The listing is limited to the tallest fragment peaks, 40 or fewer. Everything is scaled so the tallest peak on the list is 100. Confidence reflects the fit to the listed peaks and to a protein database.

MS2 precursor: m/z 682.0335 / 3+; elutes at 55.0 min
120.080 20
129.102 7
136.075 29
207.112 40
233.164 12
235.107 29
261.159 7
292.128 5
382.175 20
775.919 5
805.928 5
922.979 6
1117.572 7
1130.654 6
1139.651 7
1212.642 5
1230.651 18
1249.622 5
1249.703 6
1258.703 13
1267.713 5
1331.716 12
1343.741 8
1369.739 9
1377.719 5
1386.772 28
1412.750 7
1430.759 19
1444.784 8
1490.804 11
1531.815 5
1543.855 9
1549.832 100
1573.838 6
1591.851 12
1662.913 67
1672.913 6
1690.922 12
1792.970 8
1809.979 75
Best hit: AYFLYQQQGRLDKLTVT [90%]
Formula: C94H146N24O27; Mass error: -0.1 ppm; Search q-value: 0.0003; Neutral mass: 2043.079 Da
Labelled peaks:
  1549.832 y13
  1809.979 y15
  1662.913 y14
  207.112 a2
  136.075 immonium Y
  235.107 b2
  1386.772 y12
  120.080 immonium F
  382.175 b3
  1258.703 y11
  233.164 internal FL-CO
  1369.739 y12-NH3
  1792.970 y15-NH3
  261.159 internal FL
  1130.654 y10
  292.128 internal YQ
  1531.815 y13-H2O

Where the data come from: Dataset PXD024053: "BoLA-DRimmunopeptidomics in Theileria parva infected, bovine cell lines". Organism: Bos taurus. The peptides were not produced by a protease digestion step.